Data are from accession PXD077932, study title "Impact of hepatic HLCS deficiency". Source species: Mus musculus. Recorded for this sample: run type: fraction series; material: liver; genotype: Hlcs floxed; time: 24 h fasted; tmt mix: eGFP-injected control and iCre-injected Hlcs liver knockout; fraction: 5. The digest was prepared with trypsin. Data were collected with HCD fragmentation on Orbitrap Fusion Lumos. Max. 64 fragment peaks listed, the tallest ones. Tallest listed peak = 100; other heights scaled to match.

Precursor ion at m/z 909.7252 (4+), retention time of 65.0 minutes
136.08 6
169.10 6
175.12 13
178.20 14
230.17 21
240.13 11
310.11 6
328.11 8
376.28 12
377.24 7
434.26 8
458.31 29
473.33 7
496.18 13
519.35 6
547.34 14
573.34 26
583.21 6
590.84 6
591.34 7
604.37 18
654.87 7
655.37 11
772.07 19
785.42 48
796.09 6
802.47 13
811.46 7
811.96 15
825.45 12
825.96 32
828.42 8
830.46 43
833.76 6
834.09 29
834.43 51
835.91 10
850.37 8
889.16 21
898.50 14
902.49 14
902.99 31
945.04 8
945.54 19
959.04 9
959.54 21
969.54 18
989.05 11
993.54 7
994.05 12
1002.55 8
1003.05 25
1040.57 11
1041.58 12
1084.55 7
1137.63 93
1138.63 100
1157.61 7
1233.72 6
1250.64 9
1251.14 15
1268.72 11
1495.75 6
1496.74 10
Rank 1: (tmt)-FGLGPEPPRQPPFPGLSHGDADPAALPDDVALR
Match probability: 0.99
Also possible: none found
Backbone bonds with an ion: 20 of 32; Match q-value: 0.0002; Species: Mus musculus
Fragment assignments: y1 at 175.12, y4 at 458.31, y5 at 573.34, y7 at 785.42, y8 at 898.50, y9 at 969.54, y10 at 1040.57, y11 at 1137.63, y15 at 1495.75, b1 at 377.24, b2 at 434.26, b3 at 547.34, b4 at 604.37, b6 at 830.46, b9++ at 590.84, b10++ at 654.87, b13++ at 825.45, b15++ at 902.49, b16++ at 959.04, b17++ at 1002.55, b22+++ at 833.76, b17-H2O++ at 993.54, b17-NH3++ at 994.05, a3 at 519.35, a6 at 802.47, internal PA at 169.10, internal PAA at 240.13, internal HGD at 310.11, internal PDD at 328.11, whole tag at 230.17, b9++ isotope at 591.34, b10++ isotope at 655.37, y10 isotope at 1041.58, y11 isotope at 1138.63, y15 isotope at 1496.74